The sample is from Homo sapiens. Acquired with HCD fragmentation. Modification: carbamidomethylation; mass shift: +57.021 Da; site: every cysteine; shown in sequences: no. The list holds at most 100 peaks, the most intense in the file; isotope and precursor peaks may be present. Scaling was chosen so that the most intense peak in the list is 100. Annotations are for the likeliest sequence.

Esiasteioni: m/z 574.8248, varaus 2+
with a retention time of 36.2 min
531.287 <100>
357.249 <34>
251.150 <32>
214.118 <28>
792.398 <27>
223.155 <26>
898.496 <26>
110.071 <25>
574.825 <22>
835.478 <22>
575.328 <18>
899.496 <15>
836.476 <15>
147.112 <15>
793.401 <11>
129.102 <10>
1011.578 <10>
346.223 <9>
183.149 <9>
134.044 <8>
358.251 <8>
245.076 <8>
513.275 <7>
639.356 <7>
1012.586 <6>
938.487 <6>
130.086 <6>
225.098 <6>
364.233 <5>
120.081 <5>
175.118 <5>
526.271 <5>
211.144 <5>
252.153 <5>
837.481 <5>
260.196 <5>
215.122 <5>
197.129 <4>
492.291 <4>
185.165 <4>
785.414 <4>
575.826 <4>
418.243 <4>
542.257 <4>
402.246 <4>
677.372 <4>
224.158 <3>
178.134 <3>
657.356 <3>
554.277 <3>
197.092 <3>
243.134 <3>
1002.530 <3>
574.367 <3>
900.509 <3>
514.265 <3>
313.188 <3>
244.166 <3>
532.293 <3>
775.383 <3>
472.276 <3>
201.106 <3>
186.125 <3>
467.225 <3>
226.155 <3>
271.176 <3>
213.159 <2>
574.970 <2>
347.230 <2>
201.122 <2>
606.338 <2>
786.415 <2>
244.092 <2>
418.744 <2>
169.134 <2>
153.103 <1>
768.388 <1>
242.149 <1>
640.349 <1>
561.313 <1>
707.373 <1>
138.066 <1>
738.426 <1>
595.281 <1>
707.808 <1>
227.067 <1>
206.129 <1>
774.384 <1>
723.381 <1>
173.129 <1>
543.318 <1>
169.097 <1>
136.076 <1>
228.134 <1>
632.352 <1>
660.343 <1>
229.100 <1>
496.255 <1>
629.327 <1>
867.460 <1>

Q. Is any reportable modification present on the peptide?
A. No, nothing to report.

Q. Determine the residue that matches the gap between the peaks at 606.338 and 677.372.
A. The step is 71.034; alanine (A) has residue mass 71.037 and matches it.

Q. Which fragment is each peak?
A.
147.112 → y1+
260.196 → y2+
357.249 → y3+
472.276 → y4+
543.318 → y5+
657.356 → y6+
785.414 → y7+
898.496 → y8+
1011.578 → y9+
251.150 → b2+
364.233 → b3+
492.291 → b4+
606.338 → b5+
677.372 → b6+
792.398 → b7+
1002.530 → b9+
129.102 → y1-H2O+
130.086 → y1-NH3+
768.388 → y7-NH3+
346.223 → b3-H2O+
660.343 → b6-NH3+
774.384 → b7-H2O+
223.155 → a2+
574.825 → precursor++
183.149 → internal-PL-CO
211.144 → internal-PL
242.149 → internal-LQ
110.071 → imm. H
224.158 → a2+ M+1
252.153 → b2+ M+1
358.251 → y3+ M+1
575.328 → precursor++ M+1
575.826 → precursor++ M+2
786.415 → y7+ M+1
793.401 → b7+ M+1
899.496 → y8+ M+1
1012.586 → y9+ M+1

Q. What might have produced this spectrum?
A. HLLQNADPLK
Match confidence: very strong, 99%